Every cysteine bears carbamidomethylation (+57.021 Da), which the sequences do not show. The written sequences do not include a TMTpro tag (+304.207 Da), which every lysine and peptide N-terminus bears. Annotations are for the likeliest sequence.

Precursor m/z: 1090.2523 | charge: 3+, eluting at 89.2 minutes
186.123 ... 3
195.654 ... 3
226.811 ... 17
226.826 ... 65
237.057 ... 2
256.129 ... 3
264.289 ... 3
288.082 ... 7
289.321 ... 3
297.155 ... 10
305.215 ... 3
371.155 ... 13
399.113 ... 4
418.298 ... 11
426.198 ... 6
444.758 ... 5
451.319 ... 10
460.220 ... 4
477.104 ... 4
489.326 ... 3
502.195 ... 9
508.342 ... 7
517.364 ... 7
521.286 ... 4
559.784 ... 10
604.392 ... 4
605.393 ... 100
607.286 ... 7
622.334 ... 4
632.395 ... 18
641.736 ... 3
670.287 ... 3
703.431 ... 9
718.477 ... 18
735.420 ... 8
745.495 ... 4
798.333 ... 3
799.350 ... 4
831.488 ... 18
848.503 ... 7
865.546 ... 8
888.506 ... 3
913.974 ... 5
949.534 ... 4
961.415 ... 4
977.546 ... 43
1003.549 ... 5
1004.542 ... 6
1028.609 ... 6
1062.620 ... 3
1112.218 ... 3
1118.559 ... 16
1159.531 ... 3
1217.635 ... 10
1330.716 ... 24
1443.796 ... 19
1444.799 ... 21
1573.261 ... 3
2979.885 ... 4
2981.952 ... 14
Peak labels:
256.129  int(PGT)
288.082  int(GN[Deamidated]D)
297.155  int(PAQ)
305.215  whole tag
371.155  int(PGTD)
418.298  b1
451.319  y1
460.220  int(PAQY)
502.195  int(PGTDM)
508.342  y2
517.364  b2
604.392  a3
605.393  y3
607.286  int(PAQYF)
632.395  b3
703.431  b4
718.477  y4
831.488  b5
865.546  y5
888.506  b6
1028.609  y6
1118.559  b8
1217.635  b9
1330.716  b10
1443.796  b11
1444.799  b11 M+1
Interpretation: IVDAQGN[Deamidated]DVLIPGTDMPAQYFLPGK (confident)
Mods: deamidation on N7; Molecular formula: C136[13C]14H236N30[15N]4O44S; Monoisotopic mass: 3267.7346 Da; Precursor error: +0.1 ppm; Share of listed intensity explained: 58%; Bond coverage: 16 of 24; Order not fixed by the main ion series: N7-D8, P12-Q19

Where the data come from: The peptides come from proteins digested with trypsin. Note that the instrument was Orbitrap Fusion Lumos.